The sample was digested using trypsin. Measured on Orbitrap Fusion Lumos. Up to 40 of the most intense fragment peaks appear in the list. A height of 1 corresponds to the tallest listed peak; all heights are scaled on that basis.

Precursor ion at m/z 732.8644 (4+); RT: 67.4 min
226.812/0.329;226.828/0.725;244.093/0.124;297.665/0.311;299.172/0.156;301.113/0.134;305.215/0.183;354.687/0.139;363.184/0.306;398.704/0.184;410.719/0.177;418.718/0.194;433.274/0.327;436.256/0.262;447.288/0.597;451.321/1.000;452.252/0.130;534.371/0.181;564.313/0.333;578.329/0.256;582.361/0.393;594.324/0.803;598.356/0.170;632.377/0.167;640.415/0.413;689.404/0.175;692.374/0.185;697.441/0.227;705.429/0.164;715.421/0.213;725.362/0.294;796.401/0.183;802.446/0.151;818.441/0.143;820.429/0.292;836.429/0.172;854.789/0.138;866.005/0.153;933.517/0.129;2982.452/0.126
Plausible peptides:
* [TMTpro]-MQQQLGDQYSELAANEGYM[Oxidation]K[TMTpro] (highly likely)
Formula: C113[13C]14H200N28[15N]4O42S2
Bond coverage: 8 of 19
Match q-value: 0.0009
Fragment assignments:
299.17 int(QLG)
301.11 int(GDQ)
305.22 tag ion
436.26 b1
451.32 y1
564.31 b2
598.36 y2
692.37 b3
818.44 y4
820.43 b4
933.52 b5